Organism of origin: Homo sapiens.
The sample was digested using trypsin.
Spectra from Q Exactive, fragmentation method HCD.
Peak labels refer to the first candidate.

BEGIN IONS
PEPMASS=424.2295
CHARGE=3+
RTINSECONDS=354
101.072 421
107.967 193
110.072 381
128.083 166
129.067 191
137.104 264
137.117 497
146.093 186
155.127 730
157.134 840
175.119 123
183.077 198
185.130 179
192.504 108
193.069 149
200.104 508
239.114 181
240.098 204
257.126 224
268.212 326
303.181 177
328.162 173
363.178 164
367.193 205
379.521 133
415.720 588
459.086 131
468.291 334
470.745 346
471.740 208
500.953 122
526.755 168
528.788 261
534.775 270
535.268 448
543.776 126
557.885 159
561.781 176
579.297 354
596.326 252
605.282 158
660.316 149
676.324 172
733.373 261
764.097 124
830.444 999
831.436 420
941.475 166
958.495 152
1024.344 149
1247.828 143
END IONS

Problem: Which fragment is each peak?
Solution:
101.072,immonium Q
110.072,immonium H
137.117,y1-H2O
155.127,y1
157.134,a2
185.130,b2
200.104,int AQ
257.126,int QQ
328.162,int AQQ
363.178,int QPH
367.193,y6++
415.720,y7++
535.268,y9-NH3++
543.776,y9++
579.297,y10++
596.326,y5
605.282,int PHQNQ
733.373,y6
830.444,y7
941.475,y8-NH3
958.495,y8

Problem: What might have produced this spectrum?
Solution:
* LAQQPHQNQAK[Label:13C(6)15N(2)], high, 99%

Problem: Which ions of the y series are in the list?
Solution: y1, y5, y6, y7, y8, y9 and y10.

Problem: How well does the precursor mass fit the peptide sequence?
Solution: Theory gives m/z 424.2296; the error is then -0.2 ppm.

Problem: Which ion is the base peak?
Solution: At m/z 830.444 the ion is y7, which denotes the last 7 residues (PHQNQAK), charge 1+.

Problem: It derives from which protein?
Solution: Condensin complex subunit 3 (NCAPG, Q9BPX3), residues 16 to 26.